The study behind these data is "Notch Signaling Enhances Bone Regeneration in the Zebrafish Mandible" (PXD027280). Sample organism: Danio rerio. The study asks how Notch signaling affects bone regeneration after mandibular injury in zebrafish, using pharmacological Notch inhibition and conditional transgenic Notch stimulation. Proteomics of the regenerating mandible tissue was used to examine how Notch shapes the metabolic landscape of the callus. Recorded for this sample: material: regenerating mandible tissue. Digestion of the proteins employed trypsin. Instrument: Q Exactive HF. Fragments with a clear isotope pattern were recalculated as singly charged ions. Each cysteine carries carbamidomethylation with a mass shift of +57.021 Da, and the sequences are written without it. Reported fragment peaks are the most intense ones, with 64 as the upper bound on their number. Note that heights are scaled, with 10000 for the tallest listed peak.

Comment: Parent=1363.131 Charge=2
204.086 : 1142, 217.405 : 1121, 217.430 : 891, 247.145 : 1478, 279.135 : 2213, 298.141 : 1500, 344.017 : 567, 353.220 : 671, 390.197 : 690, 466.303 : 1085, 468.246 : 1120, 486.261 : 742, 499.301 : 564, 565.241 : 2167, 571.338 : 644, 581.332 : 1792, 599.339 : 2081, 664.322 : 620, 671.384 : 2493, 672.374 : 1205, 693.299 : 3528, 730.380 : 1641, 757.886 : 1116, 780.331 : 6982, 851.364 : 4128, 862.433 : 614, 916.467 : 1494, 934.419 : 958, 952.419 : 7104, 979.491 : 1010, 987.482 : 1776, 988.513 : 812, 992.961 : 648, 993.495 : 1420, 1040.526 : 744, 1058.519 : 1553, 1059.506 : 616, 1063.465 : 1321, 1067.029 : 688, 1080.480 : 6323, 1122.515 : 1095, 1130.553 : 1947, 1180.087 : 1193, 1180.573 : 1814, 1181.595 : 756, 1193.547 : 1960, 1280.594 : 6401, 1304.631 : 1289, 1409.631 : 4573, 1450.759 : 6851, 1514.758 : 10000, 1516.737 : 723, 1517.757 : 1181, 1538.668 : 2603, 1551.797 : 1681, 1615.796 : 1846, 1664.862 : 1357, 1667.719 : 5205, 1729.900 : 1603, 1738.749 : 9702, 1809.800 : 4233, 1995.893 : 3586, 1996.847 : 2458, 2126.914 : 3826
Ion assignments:
* 565.241 = y4
* 693.299 = y6 +GA
* 780.331 = y7 +S
* 851.364 = y8 +A
* 952.419 = y9 +T
* 1080.480 = y10 +Q
* 1193.547 = y11 +L
* 1280.594 = y12 +S
* 1409.631 = y13 +E
* 1538.668 = y14 +E
* 1667.719 = y15 +E
* 1738.749 = y16 +A
* 1809.800 = y17 +A
* 1995.893 = y18 +W
* 2126.914 = y19 +M
* 486.261 = b5
* 599.339 = b6 +L
* 730.380 = b7 +M
* 916.467 = b8 +W
* 987.482 = b9 +A
* 1058.519 = b10 +A
* 934.419 = y9-H2O
* 1063.465 = y10-NH3
* 298.141 = b3-H2O
* 468.246 = b5-H2O
* 581.332 = b6-H2O
* 1040.526 = b10-H2O
Likeliest peptide: DSILGLMWAAEEESLQTASGACTER (prob. 50%) or DSILGLMWAAEEESIQTASGACTER (prob. 50%)